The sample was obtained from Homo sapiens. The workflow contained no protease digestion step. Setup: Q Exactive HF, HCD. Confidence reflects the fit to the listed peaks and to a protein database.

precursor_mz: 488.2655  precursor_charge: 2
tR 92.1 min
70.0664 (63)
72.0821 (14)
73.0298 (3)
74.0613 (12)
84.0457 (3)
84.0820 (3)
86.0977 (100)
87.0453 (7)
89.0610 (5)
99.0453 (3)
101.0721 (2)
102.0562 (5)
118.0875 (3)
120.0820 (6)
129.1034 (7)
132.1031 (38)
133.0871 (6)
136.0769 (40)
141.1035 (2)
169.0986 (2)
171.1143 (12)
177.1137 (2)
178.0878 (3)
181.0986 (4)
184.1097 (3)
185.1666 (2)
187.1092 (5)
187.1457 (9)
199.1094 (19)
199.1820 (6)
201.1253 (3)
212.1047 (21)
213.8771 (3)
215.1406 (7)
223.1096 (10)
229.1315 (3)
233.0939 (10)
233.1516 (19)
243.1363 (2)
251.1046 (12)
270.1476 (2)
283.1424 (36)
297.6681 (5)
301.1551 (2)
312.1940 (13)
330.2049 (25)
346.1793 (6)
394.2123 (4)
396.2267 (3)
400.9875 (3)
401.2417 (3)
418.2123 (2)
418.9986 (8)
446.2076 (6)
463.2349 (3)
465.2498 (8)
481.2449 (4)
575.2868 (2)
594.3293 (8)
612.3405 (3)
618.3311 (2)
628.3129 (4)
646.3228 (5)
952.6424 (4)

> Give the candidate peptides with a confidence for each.
YSLPNAPTL (prob. 0.99)

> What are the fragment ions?
132.1031 (y1), 233.1516 (y2), 330.2049 (y3), 401.2417 (y4), 612.3405 (y6), 251.1046 (b2), 575.2868 (b5), 646.3228 (b6), 215.1406 (y2-H2O), 312.1940 (y3-H2O), 594.3293 (y6-H2O), 233.0939 (b2-H2O), 346.1793 (b3-H2O), 628.3129 (b6-H2O), 223.1096 (a2), 618.3311 (a6), 141.1035 (internal AP-CO), 169.0986 (internal AP), 171.1143 (internal PT-CO), 181.0986 (internal PT-H2O), 184.1097 (internal PN-CO), 199.1094 (internal PT), 201.1253 (internal SL), 212.1047 (internal PN), 270.1476 (internal APT), 283.1424 (internal PNA), 396.2267 (internal LPNA), 481.2449 (internal PNAPT), 70.0664 (Imm-P), 74.0613 (Imm-T), 86.0977 (Imm-L/I), 136.0769 (Imm-Y)

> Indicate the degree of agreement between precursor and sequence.
Taking 488.2609 as the calculated m/z, the error equals +9.4 ppm.

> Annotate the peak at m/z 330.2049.
m/z 330.2049, ion y3, the last 3 residues (PTL), charge 1+.

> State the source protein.
Tubulin polyglutamylase complex subunit 2 (TPGS2, Q68CL5), residues 110 to 118.